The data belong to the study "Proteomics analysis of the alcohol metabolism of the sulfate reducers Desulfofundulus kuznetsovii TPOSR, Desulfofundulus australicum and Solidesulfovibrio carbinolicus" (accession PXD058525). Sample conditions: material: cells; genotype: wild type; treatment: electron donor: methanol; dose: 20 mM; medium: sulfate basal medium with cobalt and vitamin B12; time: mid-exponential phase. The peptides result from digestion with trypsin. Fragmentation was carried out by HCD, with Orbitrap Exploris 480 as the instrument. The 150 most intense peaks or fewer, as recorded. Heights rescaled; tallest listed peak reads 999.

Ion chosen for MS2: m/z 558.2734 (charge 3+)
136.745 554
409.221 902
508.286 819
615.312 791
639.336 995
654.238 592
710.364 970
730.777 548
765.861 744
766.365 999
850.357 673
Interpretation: AADWGMPVLAMVYAR, carrying a sodium ion in place of a proton (+21.982 Da) at an undetermined site [high]
Protein match: 2-amino-3,7-dideoxy-D-threo-hept-6-ulosonate synthase (C3Y92_17720, A0A4P6HNZ3) | Residues: 134-148
Peak labels: 766.365 is y13^2 iso1, 639.336 is y5, 710.364 is y6, 409.221 is y3, 508.286 is y4, 765.861 is y13^2, 850.357 is b8, 654.238 is b6